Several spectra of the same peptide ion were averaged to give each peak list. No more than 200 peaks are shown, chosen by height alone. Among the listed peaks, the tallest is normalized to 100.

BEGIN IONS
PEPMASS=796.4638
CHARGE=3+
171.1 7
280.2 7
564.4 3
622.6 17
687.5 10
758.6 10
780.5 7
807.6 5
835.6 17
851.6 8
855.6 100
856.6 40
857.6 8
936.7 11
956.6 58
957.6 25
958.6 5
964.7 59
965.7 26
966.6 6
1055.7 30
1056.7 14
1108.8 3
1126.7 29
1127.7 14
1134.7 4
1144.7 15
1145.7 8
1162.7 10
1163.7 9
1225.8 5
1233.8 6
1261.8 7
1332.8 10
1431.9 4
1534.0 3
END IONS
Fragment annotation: 687.5 y6 | 758.6 y7 | 855.6 y8 | 956.6 y9 | 1055.7 y10 | 1126.7 y11 | 1225.8 y12 | 835.6 b9 | 964.7 b10 | 1162.7 b12 | 1261.8 b13 | 1332.8 b14 | 1431.9 b15 | 1108.8 y11-H2O | 1144.7 b12-H2O | 622.6 b13-H2O++ | 807.6 a9 | 936.7 a10 | 1134.7 a12 | 856.6 y8 iso1 | 965.7 b10 iso1 | 1056.7 y10 iso1 | 1127.7 y11 iso1 | 1163.7 b12 iso1
Assignment: LAAARPGVVEPTVAVTPANVTVVR (confidence 90%)
Modifications: none
Stretches of unproven order: L1-V9, P11-T12, N19-R24

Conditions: Species sampled: Zea mays. Spectra were acquired by HCD fragmentation. Expect fragment mass errors of up to 0.5 m/z.